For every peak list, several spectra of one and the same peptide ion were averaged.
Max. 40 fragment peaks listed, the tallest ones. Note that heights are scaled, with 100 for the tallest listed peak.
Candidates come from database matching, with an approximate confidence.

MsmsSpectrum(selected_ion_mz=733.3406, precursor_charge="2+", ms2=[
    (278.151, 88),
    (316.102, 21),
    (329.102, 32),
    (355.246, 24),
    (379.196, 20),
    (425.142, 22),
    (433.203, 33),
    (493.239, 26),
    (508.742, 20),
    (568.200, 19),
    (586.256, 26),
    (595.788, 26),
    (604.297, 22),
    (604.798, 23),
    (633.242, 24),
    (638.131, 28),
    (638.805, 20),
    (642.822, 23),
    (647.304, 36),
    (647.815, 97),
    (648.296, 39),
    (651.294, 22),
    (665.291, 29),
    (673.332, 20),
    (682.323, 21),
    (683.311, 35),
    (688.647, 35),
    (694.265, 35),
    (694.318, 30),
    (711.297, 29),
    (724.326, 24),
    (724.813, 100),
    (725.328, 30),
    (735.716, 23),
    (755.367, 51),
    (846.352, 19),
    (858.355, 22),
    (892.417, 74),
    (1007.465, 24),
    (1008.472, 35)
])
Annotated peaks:
y2	278.15
y3	379.20
y4	493.24
y6	755.37
y7	892.42
y11^2+	647.30
b7	711.30
y11-NH3^2+	638.81
b4-H2O	329.10
b7-NH3	694.27
b11-NH3^2+	586.26
a7	683.31
prec-H2O^2+	724.33
prec-NH3^2+	724.81
Putative peptide: GDSSLNHYVNTMK (confident, 99%)
Modifications: none
Molecular formula: C61H96N18O22S
Monoisotopic mass: 1464.6667 Da
Intensity explained: 45%
Cleavages seen: 6 of 12
Stretches of unproven order: G1-D2, S3-N6, Y8-V9, M12-K13

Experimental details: Derived from Zea mays. Fragmentation was carried out by CID.